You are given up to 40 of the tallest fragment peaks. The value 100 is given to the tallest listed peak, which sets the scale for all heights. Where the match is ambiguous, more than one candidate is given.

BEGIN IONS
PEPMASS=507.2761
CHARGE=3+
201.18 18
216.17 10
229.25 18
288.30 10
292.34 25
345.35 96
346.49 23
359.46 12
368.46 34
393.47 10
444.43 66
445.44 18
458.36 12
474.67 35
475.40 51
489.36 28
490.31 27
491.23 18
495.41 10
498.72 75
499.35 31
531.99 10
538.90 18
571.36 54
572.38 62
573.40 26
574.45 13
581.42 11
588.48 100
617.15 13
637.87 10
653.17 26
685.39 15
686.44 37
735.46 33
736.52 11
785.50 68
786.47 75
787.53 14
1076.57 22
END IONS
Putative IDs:
1. SQELLDVYQVGLR	99%
Modifications: none | Chemical formula: C67H110N18O22 | Precursor mass error: +1.5 ppm | Explained intensity: 63% | Bond coverage: 9 of 12
Fragment matches: 216.17 b2 | 288.30 y2 | 345.35 y3 | 368.46 y6++ | 393.47 b7++ | 444.43 y4 | 445.44 y4 isotope | 458.36 b4 | 475.40 y8++ | 531.99 y9++ | 538.90 b9++ | 571.36 b5 | 572.38 y5 | 573.40 y5 isotope | 588.48 y10++ or b10++ | 617.15 b11++ | 653.17 y11++ | 686.44 b6 | 735.46 y6 | 736.52 y6 isotope | 785.50 b7 | 1076.57 b9

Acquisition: Species in the dataset: Bathymodiolus thermophilus and Bathymodiolus azoricus. The digesting enzyme was trypsin. Fragments were measured at unit resolution, so match them within 0.5 m/z.